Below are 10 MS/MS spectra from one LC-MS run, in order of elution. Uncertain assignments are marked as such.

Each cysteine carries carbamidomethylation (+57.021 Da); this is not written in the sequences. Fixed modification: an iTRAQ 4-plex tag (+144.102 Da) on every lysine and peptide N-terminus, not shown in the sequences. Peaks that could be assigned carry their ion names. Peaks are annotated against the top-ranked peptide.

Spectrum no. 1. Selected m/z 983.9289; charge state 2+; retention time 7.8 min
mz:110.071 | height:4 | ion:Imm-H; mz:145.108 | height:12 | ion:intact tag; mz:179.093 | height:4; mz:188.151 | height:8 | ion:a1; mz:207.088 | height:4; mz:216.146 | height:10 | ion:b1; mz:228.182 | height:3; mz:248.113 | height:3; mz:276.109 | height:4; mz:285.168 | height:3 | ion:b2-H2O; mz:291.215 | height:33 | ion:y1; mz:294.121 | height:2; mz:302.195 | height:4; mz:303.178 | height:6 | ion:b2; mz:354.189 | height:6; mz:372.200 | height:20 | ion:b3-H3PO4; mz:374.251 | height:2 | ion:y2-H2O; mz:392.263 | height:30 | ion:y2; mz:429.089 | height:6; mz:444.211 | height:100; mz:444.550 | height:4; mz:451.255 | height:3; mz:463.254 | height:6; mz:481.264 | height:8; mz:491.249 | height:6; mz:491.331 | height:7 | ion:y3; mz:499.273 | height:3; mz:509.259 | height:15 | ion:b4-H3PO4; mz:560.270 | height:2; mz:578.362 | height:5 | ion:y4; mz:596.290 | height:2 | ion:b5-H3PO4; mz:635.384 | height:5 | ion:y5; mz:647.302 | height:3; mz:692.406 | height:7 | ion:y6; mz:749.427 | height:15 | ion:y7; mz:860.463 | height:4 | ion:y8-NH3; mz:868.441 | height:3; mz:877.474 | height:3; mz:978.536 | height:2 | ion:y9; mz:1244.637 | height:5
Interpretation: ASS[Phospho]HSS[Phospho]QTQGGGSVTK (confidence 75%); else ASSHS[Phospho]S[Phospho]QTQGGGSVTK (confidence 15%)
Protein's organism: Homo sapiens

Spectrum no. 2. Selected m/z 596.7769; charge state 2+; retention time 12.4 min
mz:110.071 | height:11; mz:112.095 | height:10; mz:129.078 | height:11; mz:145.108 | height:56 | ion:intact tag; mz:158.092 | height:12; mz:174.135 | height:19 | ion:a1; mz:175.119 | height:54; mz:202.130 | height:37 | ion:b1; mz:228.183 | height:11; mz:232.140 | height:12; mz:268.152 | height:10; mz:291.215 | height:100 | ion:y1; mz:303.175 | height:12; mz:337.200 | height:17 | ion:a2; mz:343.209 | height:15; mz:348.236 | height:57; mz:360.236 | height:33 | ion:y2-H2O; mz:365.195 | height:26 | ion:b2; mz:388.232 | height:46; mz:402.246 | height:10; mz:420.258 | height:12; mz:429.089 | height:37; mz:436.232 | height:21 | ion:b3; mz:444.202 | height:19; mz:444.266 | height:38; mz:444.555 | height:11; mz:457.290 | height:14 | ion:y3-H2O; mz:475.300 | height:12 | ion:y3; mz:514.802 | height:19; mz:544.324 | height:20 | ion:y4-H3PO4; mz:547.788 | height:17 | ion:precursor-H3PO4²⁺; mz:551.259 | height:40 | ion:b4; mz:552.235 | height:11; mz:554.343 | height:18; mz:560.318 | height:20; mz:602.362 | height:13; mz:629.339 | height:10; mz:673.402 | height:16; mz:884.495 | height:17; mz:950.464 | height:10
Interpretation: GYADS[Phospho]PSK (confidence 75%); else GYADSPS[Phospho]K (confidence 25%)
Protein's organism: Homo sapiens

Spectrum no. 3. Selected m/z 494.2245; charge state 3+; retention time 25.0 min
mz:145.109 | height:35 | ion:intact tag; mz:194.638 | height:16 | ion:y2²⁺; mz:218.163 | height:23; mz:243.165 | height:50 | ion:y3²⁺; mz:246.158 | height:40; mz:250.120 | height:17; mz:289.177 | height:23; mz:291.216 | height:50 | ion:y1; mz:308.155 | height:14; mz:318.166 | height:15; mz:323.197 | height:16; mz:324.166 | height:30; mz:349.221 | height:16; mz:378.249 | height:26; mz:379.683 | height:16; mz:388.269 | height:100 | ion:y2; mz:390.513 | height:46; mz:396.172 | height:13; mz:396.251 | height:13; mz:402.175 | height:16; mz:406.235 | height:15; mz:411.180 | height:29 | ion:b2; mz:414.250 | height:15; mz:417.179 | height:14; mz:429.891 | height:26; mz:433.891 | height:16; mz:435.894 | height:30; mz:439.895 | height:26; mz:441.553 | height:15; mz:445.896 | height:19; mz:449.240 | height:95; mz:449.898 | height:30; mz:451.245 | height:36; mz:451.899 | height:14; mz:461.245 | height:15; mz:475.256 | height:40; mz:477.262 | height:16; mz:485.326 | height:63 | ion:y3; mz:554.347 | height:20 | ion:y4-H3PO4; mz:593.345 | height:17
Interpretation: VS[Phospho]HGSHS[Phospho]PPK (confidence 60%); else VSHGS[Phospho]HS[Phospho]PPK (confidence 25%); else anything else (confidence 15%)
Protein's organism: Homo sapiens

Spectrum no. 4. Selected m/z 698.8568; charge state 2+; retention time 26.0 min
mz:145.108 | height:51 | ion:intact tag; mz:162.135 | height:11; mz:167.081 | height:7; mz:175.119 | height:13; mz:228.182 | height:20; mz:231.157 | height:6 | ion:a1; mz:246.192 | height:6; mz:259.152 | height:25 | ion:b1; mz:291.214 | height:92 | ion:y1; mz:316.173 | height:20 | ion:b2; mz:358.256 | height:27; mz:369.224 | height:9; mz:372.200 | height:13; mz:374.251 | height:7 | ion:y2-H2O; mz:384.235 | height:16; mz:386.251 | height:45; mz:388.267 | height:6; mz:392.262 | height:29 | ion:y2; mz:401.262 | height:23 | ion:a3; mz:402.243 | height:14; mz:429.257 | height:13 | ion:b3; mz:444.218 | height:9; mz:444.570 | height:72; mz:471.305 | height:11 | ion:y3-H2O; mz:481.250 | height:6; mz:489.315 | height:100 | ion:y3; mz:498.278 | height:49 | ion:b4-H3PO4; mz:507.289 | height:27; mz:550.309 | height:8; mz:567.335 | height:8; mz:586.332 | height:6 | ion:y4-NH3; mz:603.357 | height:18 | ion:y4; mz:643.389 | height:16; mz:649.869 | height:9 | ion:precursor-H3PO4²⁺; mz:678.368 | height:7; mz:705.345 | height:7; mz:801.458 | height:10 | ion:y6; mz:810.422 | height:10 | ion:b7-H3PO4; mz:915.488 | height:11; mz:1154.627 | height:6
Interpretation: NGIS[Phospho]PTNPTK (confidence 99%)
Mods: phosphorylation on S4
Calculated mass: 1395.7003 Da
Explained intensity: 57%

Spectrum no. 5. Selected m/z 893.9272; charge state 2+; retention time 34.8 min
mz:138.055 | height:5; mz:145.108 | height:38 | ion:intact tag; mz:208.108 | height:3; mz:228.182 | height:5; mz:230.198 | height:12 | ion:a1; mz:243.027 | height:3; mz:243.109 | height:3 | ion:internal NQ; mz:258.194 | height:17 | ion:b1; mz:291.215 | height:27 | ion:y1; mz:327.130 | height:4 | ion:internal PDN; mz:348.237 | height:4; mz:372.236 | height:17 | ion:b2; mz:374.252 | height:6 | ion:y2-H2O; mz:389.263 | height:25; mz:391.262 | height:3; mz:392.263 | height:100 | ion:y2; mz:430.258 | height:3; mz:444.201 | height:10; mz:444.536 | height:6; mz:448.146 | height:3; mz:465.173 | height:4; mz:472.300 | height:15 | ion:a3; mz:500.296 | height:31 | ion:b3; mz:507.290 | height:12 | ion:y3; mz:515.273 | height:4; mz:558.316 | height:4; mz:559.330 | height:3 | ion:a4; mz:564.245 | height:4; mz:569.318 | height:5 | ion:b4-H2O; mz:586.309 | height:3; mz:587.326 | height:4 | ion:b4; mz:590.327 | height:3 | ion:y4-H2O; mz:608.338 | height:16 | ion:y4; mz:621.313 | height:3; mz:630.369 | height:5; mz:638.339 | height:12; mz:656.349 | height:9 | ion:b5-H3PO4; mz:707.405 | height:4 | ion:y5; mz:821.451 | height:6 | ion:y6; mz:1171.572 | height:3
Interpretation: LNQSS[Phospho]PDNVTDTK (confidence 95%)
Mods: phosphorylation on S5
Calculated mass: 1785.8390 Da
Explained intensity: 75%
Protein's organism: Homo sapiens

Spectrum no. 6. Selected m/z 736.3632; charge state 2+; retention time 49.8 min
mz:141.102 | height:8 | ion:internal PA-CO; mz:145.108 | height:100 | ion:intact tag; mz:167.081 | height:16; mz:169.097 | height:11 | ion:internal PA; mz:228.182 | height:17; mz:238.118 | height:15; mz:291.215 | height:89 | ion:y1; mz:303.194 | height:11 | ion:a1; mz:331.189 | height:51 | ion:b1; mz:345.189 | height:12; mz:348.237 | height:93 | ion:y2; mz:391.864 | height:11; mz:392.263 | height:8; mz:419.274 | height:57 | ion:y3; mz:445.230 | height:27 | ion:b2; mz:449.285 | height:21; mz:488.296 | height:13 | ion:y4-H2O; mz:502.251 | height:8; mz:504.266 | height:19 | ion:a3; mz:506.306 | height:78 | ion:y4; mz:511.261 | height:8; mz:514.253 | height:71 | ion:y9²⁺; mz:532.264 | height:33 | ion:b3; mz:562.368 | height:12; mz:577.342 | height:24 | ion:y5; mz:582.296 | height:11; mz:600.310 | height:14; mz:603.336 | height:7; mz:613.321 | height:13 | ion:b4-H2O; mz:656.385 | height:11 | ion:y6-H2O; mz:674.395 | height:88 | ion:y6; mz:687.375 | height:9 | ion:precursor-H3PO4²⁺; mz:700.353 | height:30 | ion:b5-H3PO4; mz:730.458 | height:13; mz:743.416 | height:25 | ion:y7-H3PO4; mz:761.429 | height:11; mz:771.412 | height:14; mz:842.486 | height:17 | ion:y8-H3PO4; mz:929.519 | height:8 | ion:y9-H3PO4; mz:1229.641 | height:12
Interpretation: WNSVS[Phospho]PASAGK (confidence 98%)
Mods: phosphorylation on S5
Calculated mass: 1470.7112 Da
Explained intensity: 81%
Protein's organism: Homo sapiens

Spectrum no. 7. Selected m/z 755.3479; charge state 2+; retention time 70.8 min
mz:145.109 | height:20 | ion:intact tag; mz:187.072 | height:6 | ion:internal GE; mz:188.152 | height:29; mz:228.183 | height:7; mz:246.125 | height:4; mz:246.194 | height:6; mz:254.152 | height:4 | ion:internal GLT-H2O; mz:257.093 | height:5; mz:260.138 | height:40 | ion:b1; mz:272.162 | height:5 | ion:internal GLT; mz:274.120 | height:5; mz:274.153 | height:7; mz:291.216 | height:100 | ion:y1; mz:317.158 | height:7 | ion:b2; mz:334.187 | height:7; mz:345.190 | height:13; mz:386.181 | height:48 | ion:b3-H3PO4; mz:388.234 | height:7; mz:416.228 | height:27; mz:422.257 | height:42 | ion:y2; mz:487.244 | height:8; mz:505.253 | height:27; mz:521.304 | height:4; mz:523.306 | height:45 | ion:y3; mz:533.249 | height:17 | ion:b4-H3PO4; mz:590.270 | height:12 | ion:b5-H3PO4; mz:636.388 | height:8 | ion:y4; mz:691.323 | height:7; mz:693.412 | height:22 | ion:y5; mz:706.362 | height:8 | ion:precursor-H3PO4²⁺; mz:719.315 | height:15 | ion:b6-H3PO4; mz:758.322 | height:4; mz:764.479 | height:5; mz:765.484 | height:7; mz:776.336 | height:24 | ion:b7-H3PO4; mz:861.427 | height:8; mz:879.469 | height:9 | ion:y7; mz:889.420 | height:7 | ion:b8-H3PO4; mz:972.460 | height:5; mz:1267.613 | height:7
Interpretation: DGS[Phospho]FGEGLTMK (confidence 99%)
Mods: phosphorylation on S3
Calculated mass: 1508.6826 Da
Explained intensity: 69%
Protein's organism: Homo sapiens

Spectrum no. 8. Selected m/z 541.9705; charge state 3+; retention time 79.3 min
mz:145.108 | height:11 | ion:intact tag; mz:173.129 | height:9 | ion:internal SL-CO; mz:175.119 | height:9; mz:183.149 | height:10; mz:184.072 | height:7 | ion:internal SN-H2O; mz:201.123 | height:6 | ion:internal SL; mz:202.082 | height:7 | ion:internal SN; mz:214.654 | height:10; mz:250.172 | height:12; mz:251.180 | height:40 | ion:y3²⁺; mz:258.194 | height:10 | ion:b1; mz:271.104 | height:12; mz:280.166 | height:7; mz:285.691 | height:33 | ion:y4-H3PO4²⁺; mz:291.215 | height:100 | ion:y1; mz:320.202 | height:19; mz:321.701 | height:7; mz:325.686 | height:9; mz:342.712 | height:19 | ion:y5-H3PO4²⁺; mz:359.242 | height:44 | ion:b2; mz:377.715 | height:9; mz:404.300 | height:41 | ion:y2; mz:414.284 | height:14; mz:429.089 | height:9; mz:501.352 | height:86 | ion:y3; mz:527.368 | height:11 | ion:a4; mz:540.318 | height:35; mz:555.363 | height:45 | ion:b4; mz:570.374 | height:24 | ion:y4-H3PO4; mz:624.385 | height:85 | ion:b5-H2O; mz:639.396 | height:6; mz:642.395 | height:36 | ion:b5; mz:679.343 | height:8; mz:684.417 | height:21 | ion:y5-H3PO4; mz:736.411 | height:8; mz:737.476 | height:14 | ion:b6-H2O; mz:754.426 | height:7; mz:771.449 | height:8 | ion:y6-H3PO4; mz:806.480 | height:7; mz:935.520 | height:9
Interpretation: LTPVSLSNS[Phospho]PIK (confidence 99%)
Mods: phosphorylation on S9
Calculated mass: 1622.8888 Da
Explained intensity: 76%
Protein's organism: Homo sapiens

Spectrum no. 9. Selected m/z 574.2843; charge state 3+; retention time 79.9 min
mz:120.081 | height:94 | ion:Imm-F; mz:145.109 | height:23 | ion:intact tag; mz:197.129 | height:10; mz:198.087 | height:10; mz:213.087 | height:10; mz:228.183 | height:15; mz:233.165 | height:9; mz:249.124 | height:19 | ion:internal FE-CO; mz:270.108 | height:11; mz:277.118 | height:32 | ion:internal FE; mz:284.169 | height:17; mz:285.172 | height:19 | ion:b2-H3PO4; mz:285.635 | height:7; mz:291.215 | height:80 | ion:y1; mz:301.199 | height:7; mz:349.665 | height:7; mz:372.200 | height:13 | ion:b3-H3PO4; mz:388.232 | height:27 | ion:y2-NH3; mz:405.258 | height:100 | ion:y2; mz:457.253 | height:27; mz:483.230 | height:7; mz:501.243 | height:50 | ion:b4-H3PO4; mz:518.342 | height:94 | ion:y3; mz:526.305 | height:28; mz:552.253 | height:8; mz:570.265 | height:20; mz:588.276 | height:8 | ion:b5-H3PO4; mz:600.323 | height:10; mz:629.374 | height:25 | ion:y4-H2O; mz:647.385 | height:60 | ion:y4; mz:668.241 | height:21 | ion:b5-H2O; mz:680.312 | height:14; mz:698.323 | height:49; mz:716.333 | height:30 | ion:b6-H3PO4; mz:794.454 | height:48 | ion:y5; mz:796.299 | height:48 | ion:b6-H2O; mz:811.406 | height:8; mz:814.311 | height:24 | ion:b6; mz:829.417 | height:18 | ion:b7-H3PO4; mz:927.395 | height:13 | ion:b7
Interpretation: AS[Phospho]SESQIFELNK (confidence 75%); else ASS[Phospho]ESQIFELNK (confidence 25%)
Protein's organism: Homo sapiens

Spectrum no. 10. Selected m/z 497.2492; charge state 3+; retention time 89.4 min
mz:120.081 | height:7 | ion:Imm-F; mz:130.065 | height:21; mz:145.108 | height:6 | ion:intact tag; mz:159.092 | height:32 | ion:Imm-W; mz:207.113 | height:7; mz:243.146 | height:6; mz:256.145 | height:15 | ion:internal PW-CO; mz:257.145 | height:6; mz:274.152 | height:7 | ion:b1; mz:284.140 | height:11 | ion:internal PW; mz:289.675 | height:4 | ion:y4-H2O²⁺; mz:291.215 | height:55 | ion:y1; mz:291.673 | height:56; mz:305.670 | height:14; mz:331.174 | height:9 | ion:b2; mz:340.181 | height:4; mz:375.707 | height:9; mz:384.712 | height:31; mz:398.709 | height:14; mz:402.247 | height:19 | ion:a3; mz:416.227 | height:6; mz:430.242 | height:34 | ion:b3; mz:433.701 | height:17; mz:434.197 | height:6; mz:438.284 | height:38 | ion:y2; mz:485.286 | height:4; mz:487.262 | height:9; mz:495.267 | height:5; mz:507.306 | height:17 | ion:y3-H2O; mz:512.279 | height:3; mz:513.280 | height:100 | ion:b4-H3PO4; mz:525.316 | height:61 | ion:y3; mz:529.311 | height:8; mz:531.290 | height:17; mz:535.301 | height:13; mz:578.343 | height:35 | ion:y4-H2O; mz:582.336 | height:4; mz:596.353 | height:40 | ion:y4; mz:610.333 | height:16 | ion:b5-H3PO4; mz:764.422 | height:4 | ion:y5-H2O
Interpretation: EGVT[Phospho]PWASFK (confidence 98%)
Mods: phosphorylation on T4
Calculated mass: 1488.7258 Da
Explained intensity: 66%
Protein's organism: Homo sapiens

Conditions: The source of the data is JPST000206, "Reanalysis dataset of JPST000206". This sample is of Homo sapiens origin. Experimental condition: strain: HCT116; material: cells; extract: IMAC phosphopeptide enrichment; itraq mix: metastatic clone (116, 117) and non-metastatic parent clone (114, 115). Proteins were cut into peptides with trypsin. Which instrument? LTQ Orbitrap Velos.